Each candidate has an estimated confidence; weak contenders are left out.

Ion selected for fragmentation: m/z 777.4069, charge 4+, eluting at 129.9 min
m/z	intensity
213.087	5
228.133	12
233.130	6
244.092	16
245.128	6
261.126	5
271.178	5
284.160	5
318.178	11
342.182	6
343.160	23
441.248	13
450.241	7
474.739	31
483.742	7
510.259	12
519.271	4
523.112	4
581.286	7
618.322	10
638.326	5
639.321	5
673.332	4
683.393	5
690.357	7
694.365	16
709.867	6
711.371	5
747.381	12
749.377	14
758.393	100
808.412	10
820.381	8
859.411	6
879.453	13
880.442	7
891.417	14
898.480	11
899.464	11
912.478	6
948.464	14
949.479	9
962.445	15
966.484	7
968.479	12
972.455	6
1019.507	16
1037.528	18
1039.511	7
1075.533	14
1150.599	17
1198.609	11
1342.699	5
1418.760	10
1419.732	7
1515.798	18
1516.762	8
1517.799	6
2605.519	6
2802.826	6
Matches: {"IGAHAMLGGASALVQDVPPFVIAASDK(cm)NGNK": 0.70}
Observed mass: 3105.598 Da
Interpreted peaks: y3 318.18, y5 618.32, y7 820.38, y8 891.42, y9 962.45, y10 1075.53, y13++ 709.87, y14 1515.80, y14++ 758.39, b5 450.24, b6 581.29, b7 694.37, b9 808.41, b10 879.45, b11 966.48, b11++ 483.74, b12 1037.53, b12++ 519.27, b13 1150.60, b29+++ 949.48, y14-H2O++ 749.38, y24-NH3++ 1198.61, b11-H2O 948.46, b11-H2O++ 474.74, b12-H2O 1019.51, b12-H2O++ 510.26, VQ internal 228.13, QD internal 244.09, PF internal 245.13, PPF internal 342.18, VQD internal 343.16, VPPF internal 441.25

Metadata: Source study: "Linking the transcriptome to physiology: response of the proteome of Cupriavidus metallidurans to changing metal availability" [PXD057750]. The sample was obtained from Cupriavidus metallidurans CH34. Experimental condition: medium: Tris-buffered mineral salt medium with sodium gluconate. Enzymatic digestion was performed using trypsin. The instrument in this experiment was Orbitrap Exploris 480; ions were fragmented by HCD.